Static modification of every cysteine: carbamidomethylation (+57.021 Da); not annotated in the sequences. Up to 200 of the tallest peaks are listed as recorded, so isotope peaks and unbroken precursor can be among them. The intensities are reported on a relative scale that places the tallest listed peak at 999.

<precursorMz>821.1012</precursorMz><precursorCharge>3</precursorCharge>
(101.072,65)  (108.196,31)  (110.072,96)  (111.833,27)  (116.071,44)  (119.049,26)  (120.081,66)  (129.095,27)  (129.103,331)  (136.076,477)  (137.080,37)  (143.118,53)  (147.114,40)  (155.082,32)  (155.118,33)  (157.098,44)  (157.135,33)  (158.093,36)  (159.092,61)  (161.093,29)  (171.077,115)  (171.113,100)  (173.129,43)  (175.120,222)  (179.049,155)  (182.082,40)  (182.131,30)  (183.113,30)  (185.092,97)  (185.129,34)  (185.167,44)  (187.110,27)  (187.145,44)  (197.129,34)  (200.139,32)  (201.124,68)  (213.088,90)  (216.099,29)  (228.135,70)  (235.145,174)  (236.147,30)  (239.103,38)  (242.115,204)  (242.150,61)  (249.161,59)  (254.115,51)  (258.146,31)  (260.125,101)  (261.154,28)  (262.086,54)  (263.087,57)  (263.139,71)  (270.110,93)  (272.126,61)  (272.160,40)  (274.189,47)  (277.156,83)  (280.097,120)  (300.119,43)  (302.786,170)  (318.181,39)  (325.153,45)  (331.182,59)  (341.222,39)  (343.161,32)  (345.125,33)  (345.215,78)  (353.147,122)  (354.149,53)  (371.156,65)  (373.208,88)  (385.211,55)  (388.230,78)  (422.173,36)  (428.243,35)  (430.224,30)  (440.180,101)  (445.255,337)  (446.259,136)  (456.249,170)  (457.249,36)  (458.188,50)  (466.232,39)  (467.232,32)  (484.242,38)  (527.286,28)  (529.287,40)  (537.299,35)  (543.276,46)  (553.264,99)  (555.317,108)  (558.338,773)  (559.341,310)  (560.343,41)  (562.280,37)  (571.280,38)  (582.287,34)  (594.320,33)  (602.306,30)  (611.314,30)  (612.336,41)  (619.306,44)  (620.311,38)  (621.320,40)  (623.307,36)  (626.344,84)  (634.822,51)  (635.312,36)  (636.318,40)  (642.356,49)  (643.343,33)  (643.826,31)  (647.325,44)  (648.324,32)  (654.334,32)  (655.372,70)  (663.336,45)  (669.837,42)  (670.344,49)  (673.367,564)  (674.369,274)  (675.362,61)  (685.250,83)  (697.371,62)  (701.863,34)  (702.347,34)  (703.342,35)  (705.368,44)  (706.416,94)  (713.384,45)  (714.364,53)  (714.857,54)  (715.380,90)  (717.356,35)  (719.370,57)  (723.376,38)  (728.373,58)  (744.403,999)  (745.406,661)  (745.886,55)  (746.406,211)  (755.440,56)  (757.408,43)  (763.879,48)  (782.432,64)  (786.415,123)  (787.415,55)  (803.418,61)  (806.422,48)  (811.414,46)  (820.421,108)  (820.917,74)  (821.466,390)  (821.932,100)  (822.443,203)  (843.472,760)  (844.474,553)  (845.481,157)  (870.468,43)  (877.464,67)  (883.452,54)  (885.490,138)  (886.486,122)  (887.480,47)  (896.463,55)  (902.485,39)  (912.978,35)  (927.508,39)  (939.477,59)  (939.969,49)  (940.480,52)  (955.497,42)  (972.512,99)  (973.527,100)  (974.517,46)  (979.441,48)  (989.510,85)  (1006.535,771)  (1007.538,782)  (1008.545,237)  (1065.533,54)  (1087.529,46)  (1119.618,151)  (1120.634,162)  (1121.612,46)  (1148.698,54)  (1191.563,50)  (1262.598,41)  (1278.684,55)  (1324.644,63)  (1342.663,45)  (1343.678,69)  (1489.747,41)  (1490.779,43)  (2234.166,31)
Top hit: MKAPSSLAVSPDGTLYVADLGNVR (prob. 0.99)
Calculated mass: 2460.2683 Da; Cleavages seen: 17 of 23; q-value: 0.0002; Measured neutral mass: 2460.282 Da; Order taken from the database: M1-A3, P4-S6, P11-G13
Fragment matches: 175.120 = y1, 274.189 = y2, 388.230 = y3, 445.255 = y4, 558.338 = y5, 673.367 = y6, 744.403 = y7, 843.472 = y8, 1006.535 = y9, 1119.618 = y10, 331.182 = b3, 602.306 = b6, 715.380 = b7, 786.415 = b8, 885.490 = b9, 972.512 = b10, 621.320 = b13^2, 1342.663 = b14, 728.373 = b15^2, 158.093 = y1-NH3, 989.510 = y9-NH3, 697.371 = b7-H2O, 955.497 = b10-NH3, 1324.644 = b14-H2O, 663.336 = b14-NH3^2, 719.370 = b15-H2O^2, 143.118 = internal AV-CO, 157.098 = internal PS-CO, 157.135 = internal LA-CO, 171.113 = internal AV, 173.129 = internal SL-CO, 183.113 = internal SL-H2O, 185.092 = internal PS, 185.129 = internal LA, 187.110 = internal VS, 200.139 = internal KA, 201.124 = internal SL, 213.088 = internal PD, 235.145 = internal YV-CO, 249.161 = internal LY-CO, 254.115 = internal PSS-H2O, 258.146 = internal AVS, 263.139 = internal YV, 270.110 = internal PDG, 272.126 = internal PSS, 272.160 = internal SLA, 277.156 = internal LY, 300.119 = internal SPD, 343.161 = internal APSS, 371.156 = internal PDGT, 385.211 = internal PSSL, 456.249 = internal PSSLA, 484.242 = internal PDGTL, 555.317 = internal PSSLAV, 136.076 = Imm-Y, 137.080 = Imm-Y iso1, 236.147 = internal YV-CO iso1, 446.259 = y4 iso1, 457.249 = internal PSSLA iso1, 559.341 = y5 iso1, 560.343 = y5 iso2, 674.369 = y6 iso1, 745.406 = y7 iso1, 746.406 = y7 iso2, 787.415 = b8 iso1, 844.474 = y8 iso1, 845.481 = y8 iso2, 886.486 = b9 iso1, 1007.538 = y9 iso1, 1008.545 = y9 iso2, 1343.678 = b14 iso1

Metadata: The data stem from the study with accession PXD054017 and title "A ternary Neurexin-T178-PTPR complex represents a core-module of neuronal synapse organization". Organisms in this study: Mus musculus and Rattus norvegicus. Cleaved with trypsin. The data were collected using HCD fragmentation.